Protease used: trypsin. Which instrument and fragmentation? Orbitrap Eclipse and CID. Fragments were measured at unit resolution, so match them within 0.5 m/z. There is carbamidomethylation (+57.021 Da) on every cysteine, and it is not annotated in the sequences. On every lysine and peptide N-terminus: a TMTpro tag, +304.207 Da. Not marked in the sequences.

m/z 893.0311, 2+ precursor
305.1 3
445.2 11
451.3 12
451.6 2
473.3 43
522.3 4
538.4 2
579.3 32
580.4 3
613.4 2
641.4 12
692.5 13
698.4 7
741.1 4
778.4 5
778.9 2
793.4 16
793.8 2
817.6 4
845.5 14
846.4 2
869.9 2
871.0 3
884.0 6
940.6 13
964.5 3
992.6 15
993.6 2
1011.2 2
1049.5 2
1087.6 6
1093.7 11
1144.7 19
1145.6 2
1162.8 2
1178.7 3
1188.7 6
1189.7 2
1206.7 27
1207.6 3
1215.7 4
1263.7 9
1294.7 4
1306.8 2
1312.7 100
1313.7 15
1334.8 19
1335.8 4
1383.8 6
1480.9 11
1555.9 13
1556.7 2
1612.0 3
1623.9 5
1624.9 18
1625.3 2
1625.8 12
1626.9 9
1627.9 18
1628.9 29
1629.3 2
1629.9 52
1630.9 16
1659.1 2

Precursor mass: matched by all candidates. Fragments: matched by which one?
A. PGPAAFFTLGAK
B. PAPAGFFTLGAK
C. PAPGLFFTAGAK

B (PAPAGFFTLGAK). The b and y ion matches total 15 for A, 20 for B and 11 for C.

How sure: 0.99
Explained peaks: 445.2 [a2+] | 451.3 [y1+] | 473.3 [b2+] | 522.3 [y2+] | 579.3 [y3+] | 580.4 [y3+ isotope] | 613.4 [a4+] | 641.4 [b4+] | 692.5 [y4+] | 698.4 [b5+] | 793.4 [y5+] | 817.6 [a6+] | 845.5 [b6+] | 846.4 [b6+ isotope] | 884.0 [prec-H2O++] | 940.6 [y6+] | 992.6 [b7+] | 993.6 [b7+ isotope] | 1087.6 [y7+] | 1093.7 [b8+] | 1144.7 [y8+] | 1145.6 [y8+ isotope] | 1178.7 [a9+] | 1188.7 [b9-H2O+] | 1206.7 [b9+] | 1207.6 [b9+ isotope] | 1215.7 [y9+] | 1263.7 [b10+] | 1294.7 [y10-H2O+] | 1306.8 [a11+] | 1312.7 [y10+] | 1313.7 [y10+ isotope] | 1334.8 [b11+] | 1335.8 [b11+ isotope] | 1383.8 [y11+]